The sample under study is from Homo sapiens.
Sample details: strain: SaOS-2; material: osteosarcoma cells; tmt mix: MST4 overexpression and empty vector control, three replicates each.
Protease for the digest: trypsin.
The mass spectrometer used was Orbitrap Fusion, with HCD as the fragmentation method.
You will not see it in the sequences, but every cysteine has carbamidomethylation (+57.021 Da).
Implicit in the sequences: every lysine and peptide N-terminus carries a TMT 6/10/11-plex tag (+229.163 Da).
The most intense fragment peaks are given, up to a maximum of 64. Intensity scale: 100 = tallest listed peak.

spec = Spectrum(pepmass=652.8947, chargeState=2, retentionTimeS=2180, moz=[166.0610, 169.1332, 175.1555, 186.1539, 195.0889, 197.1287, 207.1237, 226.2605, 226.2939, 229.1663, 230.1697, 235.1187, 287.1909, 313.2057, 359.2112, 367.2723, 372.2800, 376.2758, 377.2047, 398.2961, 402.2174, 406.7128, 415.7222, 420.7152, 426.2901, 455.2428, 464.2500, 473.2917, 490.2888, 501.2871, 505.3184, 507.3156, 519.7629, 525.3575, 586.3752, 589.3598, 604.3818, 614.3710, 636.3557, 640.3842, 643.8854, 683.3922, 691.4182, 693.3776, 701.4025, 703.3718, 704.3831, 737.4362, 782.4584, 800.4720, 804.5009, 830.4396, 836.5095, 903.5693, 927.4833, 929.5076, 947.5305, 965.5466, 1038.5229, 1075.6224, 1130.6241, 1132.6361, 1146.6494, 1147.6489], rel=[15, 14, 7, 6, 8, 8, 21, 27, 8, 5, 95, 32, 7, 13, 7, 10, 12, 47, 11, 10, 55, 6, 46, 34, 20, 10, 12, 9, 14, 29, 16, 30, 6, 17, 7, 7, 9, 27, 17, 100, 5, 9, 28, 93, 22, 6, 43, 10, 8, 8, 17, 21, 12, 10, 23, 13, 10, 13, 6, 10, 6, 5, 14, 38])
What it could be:
  GDVISVEK (99%)
Mods: only the fixed ones | Elemental formula: C52[13C]8H103N11[15N]2O18 | Calculated mass: 1303.7753 Da | Mass error: -0.4 ppm | Share of listed intensity explained: 33% | Cleavages seen: 7 of 7 | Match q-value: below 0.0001 | Protein match: Integrin-linked kinase-associated serine/threonine phosphatase 2C (ILKAP, Q9H0C8) | Location: 178-185 | Measured neutral mass: 1303.775 Da
Marked peaks: 230.1697 is whole tag, 402.2174 is b2, 376.2758 is y1, 501.2871 is b3, 691.4182 is y4, 614.3710 is b4, 701.4025 is b5, 804.5009 is y5, 505.3184 is y2, 929.5076 is b7, 903.5693 is y6, 604.3818 is y3, 473.2917 is a3, 683.3922 is b5-H2O, 800.4720 is b6, 782.4584 is b6-H2O, 287.1909 is b1, 586.3752 is y3-H2O, 643.8854 is parent-H2O^2